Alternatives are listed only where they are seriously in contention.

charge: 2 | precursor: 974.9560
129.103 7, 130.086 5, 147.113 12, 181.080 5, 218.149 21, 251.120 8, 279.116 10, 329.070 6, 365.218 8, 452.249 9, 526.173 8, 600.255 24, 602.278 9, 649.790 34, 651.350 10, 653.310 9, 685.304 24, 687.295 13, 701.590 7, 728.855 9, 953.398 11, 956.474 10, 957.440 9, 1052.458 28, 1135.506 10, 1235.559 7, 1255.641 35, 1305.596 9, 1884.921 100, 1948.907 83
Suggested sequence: MFVDHGHEVM[+15.9949]VAQSFAK [almost certain]
Modified residues: oxidation on M10 | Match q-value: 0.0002 | Source protein: Aspartate aminotransferase (LOC113493187, A0A7E5VEX4) | Order not shown by the fragments: M1-F2, V3-D4, H5-G6, H7-E8
Fragment assignments: 147.11: y1 +K, 218.15: y2 +A, 365.22: y3 +F, 452.25: y4 +S, 651.35: y6 +AQ, 728.86: y13²⁺, 279.12: b2 +MF, 687.30: b6, 953.40: b8 +HE, 1052.46: b9 +V, 600.26: b10²⁺ +M[+15.9949], 649.79: b11²⁺ +V, 685.30: b12²⁺ +A, 129.10: y1-H2O, 130.09: y1-NH3, 1255.64: y12-CH4SO, 1135.51: b10-CH4SO, 251.12: a2, 1948.91: p

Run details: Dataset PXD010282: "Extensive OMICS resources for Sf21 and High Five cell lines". Species listed for the study: Spodoptera frugiperda and Trichoplusia ni. Proteins were proteolysed with trypsin. Peaks come from MaxQuant's processed lists, in which most multiply charged fragments are given as 1+.